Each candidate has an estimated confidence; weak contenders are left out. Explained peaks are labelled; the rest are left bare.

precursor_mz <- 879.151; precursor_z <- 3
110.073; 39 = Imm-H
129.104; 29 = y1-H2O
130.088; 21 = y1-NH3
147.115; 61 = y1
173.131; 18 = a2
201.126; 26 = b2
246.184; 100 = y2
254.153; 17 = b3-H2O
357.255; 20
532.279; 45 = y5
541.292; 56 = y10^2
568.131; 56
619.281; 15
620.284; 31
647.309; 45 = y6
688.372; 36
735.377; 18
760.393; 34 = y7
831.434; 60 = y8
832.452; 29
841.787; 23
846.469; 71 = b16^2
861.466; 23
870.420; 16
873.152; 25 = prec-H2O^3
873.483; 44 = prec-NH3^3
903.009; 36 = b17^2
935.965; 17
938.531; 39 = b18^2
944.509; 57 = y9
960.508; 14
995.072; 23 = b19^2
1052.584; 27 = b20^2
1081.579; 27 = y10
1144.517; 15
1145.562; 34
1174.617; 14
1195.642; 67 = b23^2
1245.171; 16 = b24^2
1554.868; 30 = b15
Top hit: ISASTQESRPILTGIHLALN[+0.9840]GNDVK
Match confidence: 0.90
Mods: deamidation on N20
Calculated mass: 2634.3977 Da
Share of listed intensity explained: 74%
Cleavages seen: 9 of 24
Stretches of unproven order: I1-S2, A3-I15, G21-D23

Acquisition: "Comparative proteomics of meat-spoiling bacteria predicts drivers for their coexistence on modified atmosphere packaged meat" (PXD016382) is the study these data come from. Sample details: material: bacterial cells; medium: meat simulation medium; time: exponential growth phase. Digested with trypsin. Note that the data were acquired on Q Exactive HF-X with HCD fragmentation.